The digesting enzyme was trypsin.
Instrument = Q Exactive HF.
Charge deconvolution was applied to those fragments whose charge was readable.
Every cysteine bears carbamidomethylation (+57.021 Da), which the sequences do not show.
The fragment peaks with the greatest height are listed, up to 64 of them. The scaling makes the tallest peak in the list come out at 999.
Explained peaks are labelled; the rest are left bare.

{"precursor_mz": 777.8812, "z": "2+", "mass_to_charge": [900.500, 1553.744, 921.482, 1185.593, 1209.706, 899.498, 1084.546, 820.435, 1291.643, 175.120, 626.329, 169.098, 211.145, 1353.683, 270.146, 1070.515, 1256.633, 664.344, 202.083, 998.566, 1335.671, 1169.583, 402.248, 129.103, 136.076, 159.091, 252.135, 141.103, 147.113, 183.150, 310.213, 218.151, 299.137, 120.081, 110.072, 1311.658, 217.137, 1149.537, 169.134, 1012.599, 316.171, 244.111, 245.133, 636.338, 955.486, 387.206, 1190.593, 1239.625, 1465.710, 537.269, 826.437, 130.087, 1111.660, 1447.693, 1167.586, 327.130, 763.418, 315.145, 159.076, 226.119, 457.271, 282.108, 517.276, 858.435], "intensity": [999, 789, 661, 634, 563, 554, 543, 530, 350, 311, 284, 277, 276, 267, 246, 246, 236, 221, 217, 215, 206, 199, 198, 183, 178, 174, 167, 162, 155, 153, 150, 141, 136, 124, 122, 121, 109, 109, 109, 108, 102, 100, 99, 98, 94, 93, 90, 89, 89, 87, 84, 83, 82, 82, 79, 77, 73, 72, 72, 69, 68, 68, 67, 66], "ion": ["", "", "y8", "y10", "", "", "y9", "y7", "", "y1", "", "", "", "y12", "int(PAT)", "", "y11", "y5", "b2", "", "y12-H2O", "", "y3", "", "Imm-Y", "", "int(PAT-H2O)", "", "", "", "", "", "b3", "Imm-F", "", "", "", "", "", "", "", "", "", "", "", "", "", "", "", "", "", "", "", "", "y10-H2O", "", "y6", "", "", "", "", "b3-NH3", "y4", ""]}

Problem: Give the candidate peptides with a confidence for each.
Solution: SNPATYTGVFDNIR
Chance of being right: 0.99

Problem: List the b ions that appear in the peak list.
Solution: b2 and b3.

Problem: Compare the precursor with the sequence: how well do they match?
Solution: The theoretical m/z is 777.8810, which gives an error of +0.3 ppm.